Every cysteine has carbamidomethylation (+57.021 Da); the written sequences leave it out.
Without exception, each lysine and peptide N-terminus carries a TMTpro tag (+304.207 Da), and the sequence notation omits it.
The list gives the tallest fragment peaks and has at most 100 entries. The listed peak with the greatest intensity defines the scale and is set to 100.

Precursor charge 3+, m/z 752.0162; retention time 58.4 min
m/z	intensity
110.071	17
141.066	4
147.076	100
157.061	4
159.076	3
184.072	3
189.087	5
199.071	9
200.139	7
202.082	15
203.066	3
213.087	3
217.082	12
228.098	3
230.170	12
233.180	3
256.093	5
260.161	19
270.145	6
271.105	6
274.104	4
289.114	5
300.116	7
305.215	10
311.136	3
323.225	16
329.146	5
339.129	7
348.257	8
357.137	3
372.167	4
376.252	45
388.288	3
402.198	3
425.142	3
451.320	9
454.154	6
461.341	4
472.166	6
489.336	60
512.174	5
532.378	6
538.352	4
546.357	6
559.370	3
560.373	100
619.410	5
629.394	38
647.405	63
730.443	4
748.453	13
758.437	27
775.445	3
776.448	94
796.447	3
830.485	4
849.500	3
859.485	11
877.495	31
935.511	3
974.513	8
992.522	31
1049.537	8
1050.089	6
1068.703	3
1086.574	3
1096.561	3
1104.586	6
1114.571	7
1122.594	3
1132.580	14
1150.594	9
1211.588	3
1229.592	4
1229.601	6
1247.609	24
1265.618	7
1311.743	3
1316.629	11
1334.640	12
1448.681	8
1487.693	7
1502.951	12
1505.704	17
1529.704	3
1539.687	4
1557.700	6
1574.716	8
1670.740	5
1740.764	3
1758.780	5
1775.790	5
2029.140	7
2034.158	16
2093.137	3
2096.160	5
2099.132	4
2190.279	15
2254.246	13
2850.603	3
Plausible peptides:
1. ALASETN(-nh3)GTDSNGSNSSNIQ (prob. 75%)
2. other (prob. 25%)
Observed mass: 2253.027 Da
Ion assignments: 141.066 internal AS-H2O, 147.076 y1, 159.076 internal AS, 184.072 internal SN-H2O, 189.087 internal SE-CO, 199.071 internal TN(-nh3), 202.082 internal SN, 203.066 internal DS, 217.082 internal SE, 256.093 internal TN(-nh3)G, 260.161 y2, 271.105 internal SNS-H2O, 274.104 internal GTD, 289.114 internal SNS, 305.215 intact tag, 348.257 a1, 376.252 b1, 402.198 internal SSNI, 461.341 a2, 489.336 b2, 532.378 a3, 560.373 b3, 619.410 a4, 629.394 b4-H2O, 647.405 b4, 748.453 a5, 758.437 b5-H2O, 776.448 b5, 849.500 a6, 859.485 b6-H2O, 877.495 b6, 974.513 b7, 1104.586 a9, 1114.571 b9-H2O, 1132.580 b9, 1229.592 b10-H2O, 1247.609 b10, 1316.629 b11-H2O, 1334.640 b11, 1448.681 b12, 1487.693 b13-H2O, 1505.704 b13, 1574.716 b14-H2O, 1775.790 b16-H2O

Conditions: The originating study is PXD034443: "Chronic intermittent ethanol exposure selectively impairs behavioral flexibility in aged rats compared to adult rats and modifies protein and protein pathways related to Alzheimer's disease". The sample was obtained from Rattus norvegicus. Recorded for this sample: material: hippocampus; time: young adult (8 weeks old at start); tmt mix: ethanol gavage and water gavage rats; fraction: 8. Proteins were digested with trypsin. Which instrument? Q Exactive HF.